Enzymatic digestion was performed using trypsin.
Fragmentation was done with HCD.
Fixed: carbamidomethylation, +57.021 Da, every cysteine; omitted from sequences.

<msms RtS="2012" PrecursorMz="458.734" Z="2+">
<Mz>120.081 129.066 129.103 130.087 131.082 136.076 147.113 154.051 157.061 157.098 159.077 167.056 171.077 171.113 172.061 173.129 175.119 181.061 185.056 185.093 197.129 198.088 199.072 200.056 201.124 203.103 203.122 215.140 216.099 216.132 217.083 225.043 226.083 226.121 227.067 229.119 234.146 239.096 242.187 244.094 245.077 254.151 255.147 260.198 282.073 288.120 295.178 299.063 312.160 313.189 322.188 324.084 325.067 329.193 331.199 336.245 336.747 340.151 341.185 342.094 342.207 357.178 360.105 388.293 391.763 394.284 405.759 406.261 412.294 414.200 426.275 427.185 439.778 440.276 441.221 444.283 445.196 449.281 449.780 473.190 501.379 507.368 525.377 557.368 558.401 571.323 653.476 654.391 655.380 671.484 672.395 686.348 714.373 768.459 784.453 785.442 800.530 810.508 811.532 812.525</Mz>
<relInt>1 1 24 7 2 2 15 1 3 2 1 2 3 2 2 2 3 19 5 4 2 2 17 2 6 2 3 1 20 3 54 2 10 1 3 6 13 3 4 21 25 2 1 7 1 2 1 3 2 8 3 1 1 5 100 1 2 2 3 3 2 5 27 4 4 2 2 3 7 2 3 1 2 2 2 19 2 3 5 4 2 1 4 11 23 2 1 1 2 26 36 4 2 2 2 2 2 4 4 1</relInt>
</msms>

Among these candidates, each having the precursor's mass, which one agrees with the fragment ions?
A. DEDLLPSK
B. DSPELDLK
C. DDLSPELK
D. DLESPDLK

Option A, DEDLLPSK.

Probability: 0.99
Ions assigned:
147.113 y1 +K
234.146 y2 +S
331.199 y3 +P
444.283 y4 +L
557.368 y5 +L
672.395 y6 +D
245.077 b2 +DE
360.105 b3 +D
473.190 b4 +L
129.103 y1-H2O
130.087 y1-NH3
216.132 y2-H2O
313.189 y3-H2O
426.275 y4-H2O
654.391 y6-H2O
227.067 b2-H2O
342.094 b3-H2O
217.083 a2
445.196 a4
157.098 int. PS-CO
185.093 int. PS
201.124 int. DL-CO
229.119 int. DL
342.207 int. DLL